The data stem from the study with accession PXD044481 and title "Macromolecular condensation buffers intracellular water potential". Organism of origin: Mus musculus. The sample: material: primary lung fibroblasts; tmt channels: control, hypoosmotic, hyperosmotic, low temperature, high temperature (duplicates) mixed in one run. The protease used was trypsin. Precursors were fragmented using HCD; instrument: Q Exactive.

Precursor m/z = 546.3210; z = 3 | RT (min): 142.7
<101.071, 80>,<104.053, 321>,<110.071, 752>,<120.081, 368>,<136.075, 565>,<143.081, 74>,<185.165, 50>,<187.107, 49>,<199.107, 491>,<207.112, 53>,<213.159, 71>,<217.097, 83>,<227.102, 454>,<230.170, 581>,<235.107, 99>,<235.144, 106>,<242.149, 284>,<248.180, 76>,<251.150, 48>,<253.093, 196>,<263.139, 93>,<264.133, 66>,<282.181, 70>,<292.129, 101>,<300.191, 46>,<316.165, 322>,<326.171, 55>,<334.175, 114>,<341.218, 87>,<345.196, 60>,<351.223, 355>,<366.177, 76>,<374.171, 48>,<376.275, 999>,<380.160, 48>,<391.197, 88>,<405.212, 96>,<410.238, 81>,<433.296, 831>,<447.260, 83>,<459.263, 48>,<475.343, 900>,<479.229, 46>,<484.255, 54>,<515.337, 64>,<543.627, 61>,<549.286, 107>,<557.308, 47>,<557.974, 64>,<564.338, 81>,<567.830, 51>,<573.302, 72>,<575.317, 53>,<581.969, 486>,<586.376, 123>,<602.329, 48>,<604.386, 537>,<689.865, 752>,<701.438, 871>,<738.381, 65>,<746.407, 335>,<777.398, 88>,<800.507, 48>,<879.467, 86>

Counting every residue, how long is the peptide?
Length: 12 residues.

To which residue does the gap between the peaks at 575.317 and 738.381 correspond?
The spacing comes out at 163.064. That corresponds to tyrosine (Y), residue mass 163.063.

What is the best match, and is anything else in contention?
{"FSVLQYVVPEVK[TMT6plex]": 0.99}

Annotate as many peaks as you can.
101.071: imm Q, 120.081: imm F, 136.075: imm Y, 185.165: internal-VL-CO, 187.107: internal-SV, 199.107: internal-PE-CO, 207.112: a(2), 213.159: internal-VL, 217.097: b(2)-H2O, 227.102: internal-PE, 230.170: cleaved tag, 235.107: b(2), 235.144: internal-YV-CO, 242.149: internal-LQ, 263.139: internal-YV, 264.133: internal-QY-CO, 282.181: internal-SVL-H2O, 292.129: internal-QY, 300.191: internal-SVL, 316.165: b(3)-H2O, 326.171: internal-VPE, 334.175: b(3), 341.218: internal-VLQ, 351.223: y(4)++, 376.275: y(1), 391.197: internal-QYV, 405.212: internal-LQY, 447.260: b(4), 459.263: internal-YVVP, 475.343: y(2), 557.308: b(5)-H2O, 575.317: b(5), 586.376: y(3)-H2O, 604.386: y(3), 701.438: y(4), 738.381: b(6), 800.507: y(5)

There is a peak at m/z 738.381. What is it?
The signal at m/z 738.381 corresponds to b(6), namely the first 6 residues (FSVLQY), charge 1+.

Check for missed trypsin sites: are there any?
No missed sites.